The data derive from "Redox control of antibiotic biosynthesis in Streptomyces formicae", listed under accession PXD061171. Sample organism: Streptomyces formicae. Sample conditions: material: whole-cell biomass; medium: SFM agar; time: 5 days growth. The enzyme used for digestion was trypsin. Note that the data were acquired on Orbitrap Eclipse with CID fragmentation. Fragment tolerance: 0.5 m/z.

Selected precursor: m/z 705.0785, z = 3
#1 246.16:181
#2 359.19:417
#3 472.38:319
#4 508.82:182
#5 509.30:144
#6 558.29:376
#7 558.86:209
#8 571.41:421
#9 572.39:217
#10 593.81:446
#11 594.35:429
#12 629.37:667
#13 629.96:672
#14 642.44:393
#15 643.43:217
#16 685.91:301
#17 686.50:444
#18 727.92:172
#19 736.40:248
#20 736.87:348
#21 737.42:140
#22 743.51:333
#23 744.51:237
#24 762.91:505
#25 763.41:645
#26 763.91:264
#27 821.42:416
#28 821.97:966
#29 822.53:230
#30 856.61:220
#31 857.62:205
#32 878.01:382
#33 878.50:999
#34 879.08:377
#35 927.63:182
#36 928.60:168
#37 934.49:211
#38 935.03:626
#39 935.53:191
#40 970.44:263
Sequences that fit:
1. (tmtpro)-GLADPEEVAAITAVLLAR [90%]
PTMs: a TMTpro tag on the N-terminus; Chemical formula: C88[13C]7H162N22[15N]2O29; Monoisotopic mass: 2112.2115 Da; Mass error: +1.0 ppm; Bonds covered: 10 of 17; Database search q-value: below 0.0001; Protein: Acyl-CoA carboxylase subunit epsilon (KY5_5713, A0A291QGA8); Position in protein: 11-28; Organism: Streptomyces formicae
Marked peaks:
246.16 → y2
359.19 → y3
472.38 → y4
508.82 → b7(2+)
571.41 → y5
593.81 → b9(2+)
629.37 → b10(2+)
642.44 → y6
685.91 → b11(2+)
736.87 → b12(2+)
743.51 → y7
762.91 → b13-H2O(2+)
821.42 → b14(2+)
856.61 → y8
878.01 → b15(2+)
927.63 → y9
935.03 → b16(2+)
970.44 → b17(2+)